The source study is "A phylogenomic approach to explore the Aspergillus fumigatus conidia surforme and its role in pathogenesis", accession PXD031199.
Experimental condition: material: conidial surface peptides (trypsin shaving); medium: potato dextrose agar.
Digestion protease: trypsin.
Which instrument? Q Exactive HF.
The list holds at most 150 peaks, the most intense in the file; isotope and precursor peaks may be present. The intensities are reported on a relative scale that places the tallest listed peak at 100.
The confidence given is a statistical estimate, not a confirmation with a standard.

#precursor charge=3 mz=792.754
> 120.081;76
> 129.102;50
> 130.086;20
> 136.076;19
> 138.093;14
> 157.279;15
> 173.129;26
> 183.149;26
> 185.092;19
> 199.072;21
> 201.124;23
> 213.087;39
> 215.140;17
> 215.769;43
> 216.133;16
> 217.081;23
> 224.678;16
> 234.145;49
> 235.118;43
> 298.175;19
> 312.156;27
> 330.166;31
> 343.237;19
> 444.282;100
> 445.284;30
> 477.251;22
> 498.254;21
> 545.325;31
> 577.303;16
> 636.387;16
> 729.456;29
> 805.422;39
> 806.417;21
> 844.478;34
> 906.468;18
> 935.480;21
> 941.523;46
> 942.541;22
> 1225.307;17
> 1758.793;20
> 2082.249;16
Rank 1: LSELEPHINGPFTPDLATPISK
Probability: 90%
Alternatives: -
Modified residues: none; Formula: C108H170N26O34; Matched intensity: 66%; Backbone bonds with an ion: 8 of 21; Measured neutral mass: 2375.240 Da
Peak identities: 120.081 imm. F, 129.102 y1-H2O, 130.086 y1-NH3, 173.129 a2, 185.092 internal PD-CO, 199.072 internal SE-H2O, 201.124 b2, 213.087 internal PD, 216.133 y2-H2O, 217.081 internal SE, 234.145 y2, 235.118 internal PH, 298.175 internal PIS, 312.156 b3-H2O, 330.166 b3, 444.282 y4, 445.284 y4+i, 498.254 internal PDLAT, 545.325 y5, 729.456 y7, 844.478 y8, 941.523 y9